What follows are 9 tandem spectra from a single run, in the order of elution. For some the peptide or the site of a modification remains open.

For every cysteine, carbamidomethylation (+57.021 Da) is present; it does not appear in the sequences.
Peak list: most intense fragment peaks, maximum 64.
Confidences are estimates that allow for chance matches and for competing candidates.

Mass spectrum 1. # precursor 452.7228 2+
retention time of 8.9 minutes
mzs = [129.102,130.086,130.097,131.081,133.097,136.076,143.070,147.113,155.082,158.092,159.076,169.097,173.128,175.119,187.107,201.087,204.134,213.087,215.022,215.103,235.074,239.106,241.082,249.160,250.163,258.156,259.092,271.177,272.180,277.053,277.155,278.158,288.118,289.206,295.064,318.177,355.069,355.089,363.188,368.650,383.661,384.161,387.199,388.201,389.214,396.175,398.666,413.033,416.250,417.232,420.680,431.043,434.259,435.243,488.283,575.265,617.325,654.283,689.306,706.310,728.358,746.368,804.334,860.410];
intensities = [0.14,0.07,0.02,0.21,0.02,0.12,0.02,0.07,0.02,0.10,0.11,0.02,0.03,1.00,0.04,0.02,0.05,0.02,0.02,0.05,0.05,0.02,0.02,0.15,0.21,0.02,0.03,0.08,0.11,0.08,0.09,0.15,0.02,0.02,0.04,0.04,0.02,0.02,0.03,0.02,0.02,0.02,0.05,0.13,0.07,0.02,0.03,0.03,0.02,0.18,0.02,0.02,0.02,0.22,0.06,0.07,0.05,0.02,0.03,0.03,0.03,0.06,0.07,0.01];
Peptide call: SAEEVANGK
Posterior probability: 0.99
Also possible: none
Backbone bonds with an ion: 7 of 8
From protein: CCR4-NOT transcription complex subunit 6-like (CNOT6L, Q96LI5)
Location: 24-32
Peak identities:
m/z 131.081: a2
m/z 129.102: y1-H2O
m/z 159.076: b2
m/z 389.214: y4
m/z 130.086: y1-NH3
m/z 147.113: y1
m/z 746.368: y7
m/z 488.283: y5
m/z 204.134: y2
m/z 617.325: y6
m/z 187.107: y2-NH3
m/z 318.177: y3
m/z 728.358: y7-H2O
m/z 288.118: b3

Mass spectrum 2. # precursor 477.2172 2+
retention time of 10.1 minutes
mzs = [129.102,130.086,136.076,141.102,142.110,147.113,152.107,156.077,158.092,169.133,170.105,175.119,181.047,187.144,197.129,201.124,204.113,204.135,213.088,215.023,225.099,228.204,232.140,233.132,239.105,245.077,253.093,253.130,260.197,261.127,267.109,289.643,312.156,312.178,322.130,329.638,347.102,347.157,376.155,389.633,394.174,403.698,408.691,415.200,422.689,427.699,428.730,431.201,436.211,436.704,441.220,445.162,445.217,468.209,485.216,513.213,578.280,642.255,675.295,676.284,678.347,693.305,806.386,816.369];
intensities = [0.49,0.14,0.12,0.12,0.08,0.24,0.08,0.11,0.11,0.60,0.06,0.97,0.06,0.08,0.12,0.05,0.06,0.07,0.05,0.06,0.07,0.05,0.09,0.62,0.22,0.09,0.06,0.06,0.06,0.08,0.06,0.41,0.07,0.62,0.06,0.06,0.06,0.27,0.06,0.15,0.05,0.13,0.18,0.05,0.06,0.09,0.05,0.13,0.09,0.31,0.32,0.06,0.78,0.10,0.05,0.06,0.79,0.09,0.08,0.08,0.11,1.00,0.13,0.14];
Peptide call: M(ox)IDHEHR
Posterior probability: 0.99
Also possible: none
Backbone bonds with an ion: 6 of 6
Peak identities:
m/z 693.305: y5
m/z 175.119: y1
m/z 578.280: y4
m/z 445.217: prec-CH4SO^2+
m/z 233.132: a2
m/z 312.178: y2
m/z 289.643: y4^2+
m/z 441.220: y3
m/z 347.157: y5^2+
m/z 806.386: y6
m/z 403.698: y6^2+
m/z 197.129: b2-CH4SO
m/z 158.092: y1-NH3
m/z 468.209: prec-H2O^2+
m/z 642.255: b5
m/z 261.127: b2
m/z 675.295: y5-H2O
m/z 676.284: y5-NH3
m/z 225.099: int DH-CO
m/z 312.156: b3-CH4SO
m/z 376.155: b3
m/z 253.093: int DH
m/z 267.109: int HE
m/z 513.213: b4
m/z 485.216: a4

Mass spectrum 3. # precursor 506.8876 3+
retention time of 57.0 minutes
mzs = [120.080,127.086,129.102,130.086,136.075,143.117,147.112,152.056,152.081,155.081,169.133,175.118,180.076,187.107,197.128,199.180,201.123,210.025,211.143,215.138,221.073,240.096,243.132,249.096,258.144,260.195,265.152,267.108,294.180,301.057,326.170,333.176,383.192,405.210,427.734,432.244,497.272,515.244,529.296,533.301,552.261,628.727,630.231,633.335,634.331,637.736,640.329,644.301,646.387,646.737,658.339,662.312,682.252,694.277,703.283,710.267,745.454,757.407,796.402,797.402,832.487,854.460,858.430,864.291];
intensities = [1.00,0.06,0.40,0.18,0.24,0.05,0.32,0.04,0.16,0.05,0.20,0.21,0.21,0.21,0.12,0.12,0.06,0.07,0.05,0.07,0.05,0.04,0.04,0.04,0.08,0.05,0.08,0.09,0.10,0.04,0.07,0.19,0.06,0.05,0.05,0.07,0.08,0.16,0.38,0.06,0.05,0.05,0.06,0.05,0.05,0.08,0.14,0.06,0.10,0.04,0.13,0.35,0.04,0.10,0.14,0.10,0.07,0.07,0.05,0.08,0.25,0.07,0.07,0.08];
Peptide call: ILELSGSSSEDSEK plus a calcium ion in place of two protons (+37.947 Da), site not determined
Posterior probability: 0.40
Also possible: none
Peak identities:
m/z 129.102: y1-H2O
m/z 147.112: y1
m/z 130.086: y1-NH3
m/z 703.283: y13^2+
m/z 199.180: a2
m/z 694.277: y13-H2O^2+
m/z 258.144: y2-H2O
m/z 637.736: y12-H2O^2+
m/z 646.737: y12^2+

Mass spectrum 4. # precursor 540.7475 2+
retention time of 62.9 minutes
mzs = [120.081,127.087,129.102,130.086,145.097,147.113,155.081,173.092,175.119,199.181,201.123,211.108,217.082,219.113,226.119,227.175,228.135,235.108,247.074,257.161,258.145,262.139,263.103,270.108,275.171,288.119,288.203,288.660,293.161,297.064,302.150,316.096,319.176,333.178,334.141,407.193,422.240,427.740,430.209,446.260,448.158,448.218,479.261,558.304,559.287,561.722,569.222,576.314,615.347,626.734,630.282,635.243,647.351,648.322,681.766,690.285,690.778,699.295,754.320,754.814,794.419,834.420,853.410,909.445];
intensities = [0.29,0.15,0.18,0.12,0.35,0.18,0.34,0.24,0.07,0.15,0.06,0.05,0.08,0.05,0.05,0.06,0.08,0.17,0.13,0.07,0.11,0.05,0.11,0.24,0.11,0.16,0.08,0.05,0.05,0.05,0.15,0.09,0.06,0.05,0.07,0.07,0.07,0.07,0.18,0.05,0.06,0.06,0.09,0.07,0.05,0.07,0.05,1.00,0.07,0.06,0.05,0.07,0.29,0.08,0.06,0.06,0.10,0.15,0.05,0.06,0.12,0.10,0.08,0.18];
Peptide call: (ac)-GM(ox)SVSDLADK
Posterior probability: 0.40
Also possible: none
Peak identities:
m/z 270.108: b3-CH4SO
m/z 147.113: y1
m/z 129.102: y1-H2O
m/z 247.074: b2
m/z 130.086: y1-NH3
m/z 834.420: y8
m/z 316.096: b3-H2O
m/z 648.322: y6
m/z 635.243: b6
m/z 333.178: y3
m/z 262.139: y2
m/z 446.260: y4

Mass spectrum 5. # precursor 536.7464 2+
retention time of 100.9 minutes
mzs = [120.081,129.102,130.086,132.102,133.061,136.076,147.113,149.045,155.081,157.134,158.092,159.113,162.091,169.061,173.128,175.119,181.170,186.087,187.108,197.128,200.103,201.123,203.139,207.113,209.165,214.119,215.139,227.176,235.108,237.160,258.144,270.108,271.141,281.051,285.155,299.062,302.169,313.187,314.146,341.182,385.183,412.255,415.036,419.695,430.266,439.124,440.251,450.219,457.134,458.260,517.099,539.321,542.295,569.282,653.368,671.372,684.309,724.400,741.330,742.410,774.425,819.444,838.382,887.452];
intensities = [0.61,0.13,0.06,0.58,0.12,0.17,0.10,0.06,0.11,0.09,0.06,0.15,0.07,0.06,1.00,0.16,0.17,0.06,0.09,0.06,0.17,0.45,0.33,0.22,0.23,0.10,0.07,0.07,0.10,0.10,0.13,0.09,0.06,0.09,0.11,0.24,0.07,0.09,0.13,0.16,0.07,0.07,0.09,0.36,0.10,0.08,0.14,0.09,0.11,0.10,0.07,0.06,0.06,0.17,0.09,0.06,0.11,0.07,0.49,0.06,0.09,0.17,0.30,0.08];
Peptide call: FSPGDFW(kyn)GR
Posterior probability: 0.85
Also possible: none
Backbone bonds with an ion: 5 of 8
From protein: Ribosomal protein S6 kinase beta-1 (RPS6KB1, P23443)
Location: 451-459
Peak identities:
m/z 120.081: Imm-F
m/z 741.330: y6
m/z 419.695: y7^2+
m/z 838.382: y7
m/z 207.113: a2
m/z 569.282: y4
m/z 175.119: y1
m/z 314.146: b3-H2O
m/z 684.309: y5
m/z 235.108: b2
m/z 270.108: int PGD
m/z 158.092: y1-NH3

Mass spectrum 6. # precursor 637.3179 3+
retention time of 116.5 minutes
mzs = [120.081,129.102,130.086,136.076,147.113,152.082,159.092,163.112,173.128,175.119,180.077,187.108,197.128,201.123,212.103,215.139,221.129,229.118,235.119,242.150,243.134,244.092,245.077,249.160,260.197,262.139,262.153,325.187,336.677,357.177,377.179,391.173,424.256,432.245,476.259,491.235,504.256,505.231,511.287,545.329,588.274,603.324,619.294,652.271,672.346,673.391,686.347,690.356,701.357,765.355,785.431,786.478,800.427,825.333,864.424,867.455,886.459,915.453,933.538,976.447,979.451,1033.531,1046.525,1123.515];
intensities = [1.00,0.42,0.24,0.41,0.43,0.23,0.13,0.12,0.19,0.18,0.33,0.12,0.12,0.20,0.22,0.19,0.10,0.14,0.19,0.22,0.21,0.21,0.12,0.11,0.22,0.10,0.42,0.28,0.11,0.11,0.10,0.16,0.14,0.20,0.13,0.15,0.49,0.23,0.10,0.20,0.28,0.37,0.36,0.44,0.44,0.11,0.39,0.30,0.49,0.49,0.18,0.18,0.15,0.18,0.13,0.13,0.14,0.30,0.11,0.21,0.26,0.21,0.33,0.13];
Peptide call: (ac)-HPNIVSLQDVLM(ox)QDSR
Posterior probability: 0.85
Also possible: none
Backbone bonds with an ion: 13 of 15
From protein: Cyclin-dependent kinase 1 (CDK1, P06493)
Location: 60-75
Peak identities:
m/z 504.256: b4
m/z 765.355: y6
m/z 701.357: y6-CH4SO
m/z 652.271: y5
m/z 672.346: b6-H2O
m/z 262.153: y2
m/z 603.324: b5
m/z 1046.525: b9
m/z 180.077: b1
m/z 915.453: y8-CH4SO
m/z 690.356: b6
m/z 325.187: int PNI
m/z 588.274: y5-CH4SO
m/z 979.451: y8
m/z 152.082: a1
m/z 505.231: y4
m/z 175.119: y1
m/z 785.431: b7-H2O
m/z 391.173: b3
m/z 800.427: y7-CH4SO
m/z 424.256: int PNIV
m/z 864.424: y7
m/z 476.259: a4
m/z 336.677: b6-H2O^2+
m/z 357.177: int LQD
m/z 377.179: y3
m/z 511.287: int PNIVS

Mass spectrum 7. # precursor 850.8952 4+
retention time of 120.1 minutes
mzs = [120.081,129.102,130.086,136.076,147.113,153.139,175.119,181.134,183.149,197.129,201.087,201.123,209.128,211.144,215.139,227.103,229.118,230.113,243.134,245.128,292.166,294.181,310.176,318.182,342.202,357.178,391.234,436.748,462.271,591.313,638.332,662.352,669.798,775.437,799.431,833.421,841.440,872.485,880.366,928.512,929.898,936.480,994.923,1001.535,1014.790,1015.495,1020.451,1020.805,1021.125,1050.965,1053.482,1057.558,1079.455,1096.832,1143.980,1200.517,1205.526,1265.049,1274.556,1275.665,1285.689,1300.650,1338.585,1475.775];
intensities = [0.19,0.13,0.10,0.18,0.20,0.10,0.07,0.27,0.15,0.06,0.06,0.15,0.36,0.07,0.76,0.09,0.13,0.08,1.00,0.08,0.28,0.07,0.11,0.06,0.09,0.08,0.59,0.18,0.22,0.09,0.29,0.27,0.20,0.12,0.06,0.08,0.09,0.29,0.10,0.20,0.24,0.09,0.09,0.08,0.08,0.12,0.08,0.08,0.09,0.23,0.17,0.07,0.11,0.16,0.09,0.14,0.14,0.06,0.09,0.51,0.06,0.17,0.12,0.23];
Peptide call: IEVEQALAHPYLEQYYDPSDEPIAEAPFK and a calcium ion in place of two protons (+37.947 Da), position not fixed by the fragments
Posterior probability: 0.40
Also possible: none
Peak identities:
m/z 243.134: b2
m/z 215.139: a2
m/z 391.234: y3
m/z 872.485: y8
m/z 662.352: y6
m/z 1050.965: b17^2+
m/z 462.271: y4
m/z 147.113: y1
m/z 120.081: Imm-F
m/z 136.076: Imm-Y
m/z 436.748: y8^2+
m/z 1300.650: y12
m/z 1053.482: y27^3+
m/z 183.149: int PI-CO
m/z 201.123: int EV-CO
m/z 1205.526: y20^2+
m/z 1200.517: b20^2+
m/z 229.118: int EV
m/z 129.102: y1-H2O
m/z 775.437: y7
m/z 130.086: y1-NH3
m/z 342.202: b3
m/z 227.103: int EP
m/z 591.313: y5
m/z 245.128: int PF
m/z 1020.451: y26^3+
m/z 1001.535: y9
m/z 357.178: int VEQ
m/z 294.181: y2
m/z 211.144: int PI
m/z 1265.049: b21^2+
m/z 201.087: int AE

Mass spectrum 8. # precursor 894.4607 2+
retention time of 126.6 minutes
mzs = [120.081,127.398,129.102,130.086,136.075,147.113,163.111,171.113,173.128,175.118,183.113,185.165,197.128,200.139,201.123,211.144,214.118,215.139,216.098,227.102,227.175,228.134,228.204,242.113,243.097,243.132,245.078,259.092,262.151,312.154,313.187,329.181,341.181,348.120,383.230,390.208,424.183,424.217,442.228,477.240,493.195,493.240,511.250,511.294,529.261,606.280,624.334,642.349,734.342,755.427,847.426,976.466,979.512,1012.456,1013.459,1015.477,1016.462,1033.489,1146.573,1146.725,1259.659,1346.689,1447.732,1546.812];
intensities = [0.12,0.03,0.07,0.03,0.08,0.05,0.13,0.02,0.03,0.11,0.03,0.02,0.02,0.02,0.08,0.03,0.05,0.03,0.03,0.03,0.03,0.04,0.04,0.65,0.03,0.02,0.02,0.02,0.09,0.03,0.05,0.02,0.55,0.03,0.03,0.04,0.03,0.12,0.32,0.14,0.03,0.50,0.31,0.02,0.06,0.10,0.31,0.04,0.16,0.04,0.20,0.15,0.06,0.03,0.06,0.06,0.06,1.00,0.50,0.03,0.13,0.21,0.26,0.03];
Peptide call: (ac)-AQVTSLLGELQESQSR
Posterior probability: 0.90
Also possible: none
Backbone bonds with an ion: 14 of 15
From protein: NF-kappa-B essential modulator (IKBKG, Q9Y6K9)
Location: 144-159
Peak identities:
m/z 1033.489: y9
m/z 242.113: b2
m/z 341.181: b3
m/z 1146.573: y10
m/z 442.228: b4
m/z 511.250: b5-H2O
m/z 624.334: b6-H2O
m/z 1447.732: y13
m/z 1346.689: y12
m/z 847.426: y7
m/z 734.342: y6
m/z 976.466: y8
m/z 477.240: y4
m/z 1259.659: y11
m/z 424.217: b4-H2O
m/z 175.118: y1
m/z 606.280: y5
m/z 262.151: y2
m/z 201.123: int VT
m/z 1015.477: y9-H2O
m/z 529.261: b5
m/z 1016.462: y9-NH3
m/z 313.187: a3
m/z 214.118: a2
m/z 642.349: b6
m/z 390.208: y3
m/z 755.427: b7
m/z 228.134: int QV
m/z 183.113: int VT-H2O
m/z 1546.812: y14
m/z 216.098: int SQ
m/z 215.139: int EL-CO
m/z 227.175: int LL
m/z 173.128: int VT-CO
m/z 171.113: int LG
m/z 200.139: int QV-CO
m/z 243.132: int EL
m/z 329.181: int QVT

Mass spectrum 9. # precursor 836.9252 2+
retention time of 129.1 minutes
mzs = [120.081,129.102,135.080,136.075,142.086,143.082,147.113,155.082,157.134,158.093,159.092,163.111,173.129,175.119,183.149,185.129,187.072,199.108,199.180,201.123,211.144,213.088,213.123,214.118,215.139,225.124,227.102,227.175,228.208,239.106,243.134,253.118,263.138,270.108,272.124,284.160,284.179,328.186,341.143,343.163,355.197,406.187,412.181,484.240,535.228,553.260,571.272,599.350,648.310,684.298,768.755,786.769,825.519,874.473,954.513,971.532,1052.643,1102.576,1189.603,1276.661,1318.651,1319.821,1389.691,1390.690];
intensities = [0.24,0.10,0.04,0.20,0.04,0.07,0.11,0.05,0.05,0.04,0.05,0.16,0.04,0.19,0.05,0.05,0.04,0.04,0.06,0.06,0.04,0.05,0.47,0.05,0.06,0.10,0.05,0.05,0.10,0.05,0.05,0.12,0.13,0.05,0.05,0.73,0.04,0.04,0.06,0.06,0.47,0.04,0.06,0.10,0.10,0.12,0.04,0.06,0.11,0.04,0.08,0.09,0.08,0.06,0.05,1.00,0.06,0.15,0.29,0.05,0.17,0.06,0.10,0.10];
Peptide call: (ac)-VAAAESMPLLLECAR
Posterior probability: 0.90
Also possible: none
Backbone bonds with an ion: 12 of 14
From protein: Importin-5 (IPO5, O00410)
Location: 721-735
Peak identities:
m/z 971.532: y8
m/z 284.160: b3
m/z 213.123: b2
m/z 355.197: b4
m/z 1189.603: y10
m/z 175.119: y1
m/z 1318.651: y11
m/z 1102.576: y9
m/z 553.260: b6-H2O
m/z 648.310: y5
m/z 1390.690: y12 iso1
m/z 1389.691: y12
m/z 225.124: int LE-H2O
m/z 535.228: y4
m/z 484.240: b5
m/z 143.082: int AA
m/z 215.139: int LE-CO
m/z 343.163: int AAAE
m/z 199.180: int LL-CO
m/z 874.473: y7
m/z 183.149: int PL-CO
m/z 185.129: a2
m/z 227.175: int LL
m/z 214.118: int AAA
m/z 272.124: int AAE
m/z 954.513: y8-NH3
m/z 243.134: int LE
m/z 142.086: b1
m/z 684.298: b7-H2O
m/z 211.144: int PL
m/z 406.187: y3
m/z 158.093: y1-NH3
m/z 571.272: b6

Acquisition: Origin (species): Homo sapiens. Recorded for this sample: strain: MOLM-14; material: cells; genotype: NRAS G12C; extract: multiplexed kinase inhibitor bead enrichment. enzyme=trypsin. Setup: Q Exactive HF, HCD.